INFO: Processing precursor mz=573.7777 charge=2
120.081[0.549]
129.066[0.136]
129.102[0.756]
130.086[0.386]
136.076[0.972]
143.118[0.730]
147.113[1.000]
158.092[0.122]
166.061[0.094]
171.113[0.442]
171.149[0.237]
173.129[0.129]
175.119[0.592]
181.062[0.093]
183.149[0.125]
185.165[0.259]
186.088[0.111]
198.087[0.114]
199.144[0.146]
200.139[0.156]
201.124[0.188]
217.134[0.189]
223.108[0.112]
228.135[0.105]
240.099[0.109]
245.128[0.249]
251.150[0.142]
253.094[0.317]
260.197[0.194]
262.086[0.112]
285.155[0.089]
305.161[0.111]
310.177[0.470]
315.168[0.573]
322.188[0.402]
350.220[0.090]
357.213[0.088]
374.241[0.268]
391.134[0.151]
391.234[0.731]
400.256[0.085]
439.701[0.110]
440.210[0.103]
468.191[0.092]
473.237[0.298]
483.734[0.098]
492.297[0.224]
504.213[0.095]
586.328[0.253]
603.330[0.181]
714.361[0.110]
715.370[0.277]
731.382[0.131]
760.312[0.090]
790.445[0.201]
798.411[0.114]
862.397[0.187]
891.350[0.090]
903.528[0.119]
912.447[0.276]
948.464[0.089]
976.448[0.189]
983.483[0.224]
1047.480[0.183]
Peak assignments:
147.11 → y_1 +K
310.18 → y_2 +Y
473.24 → y_3 +Y
586.33 → y_4 +L
715.37 → y_5 +E
862.40 → y_6 +M[Oxidation]
976.45 → y_7 +N
1047.48 → y_8 +A
171.11 → b_2 +VA
285.16 → b_3 +N
129.10 → y_1-H2O
130.09 → y_1-NH3
912.45 → y_7-CH4SO
983.48 → y_8-CH4SO
143.12 → a_2
504.21 → int. NM[Oxidation]EL
136.08 → imm Y
Candidates:
1. VANM[Oxidation]ELYYK (confidence 0.99)
Mass error: -1.6 ppm | Cleavages seen: 8 of 8 | Precursor neutral mass: 1145.541 Da

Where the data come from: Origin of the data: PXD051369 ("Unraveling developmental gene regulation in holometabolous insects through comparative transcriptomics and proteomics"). Derived from Bombyx mori. Recorded for this sample: material: whole animal; time: egg, freshly laid (white); stage: egg. The peptides come from proteins digested with trypsin. Fragmentation was carried out by HCD, with Orbitrap Exploris 480 as the instrument.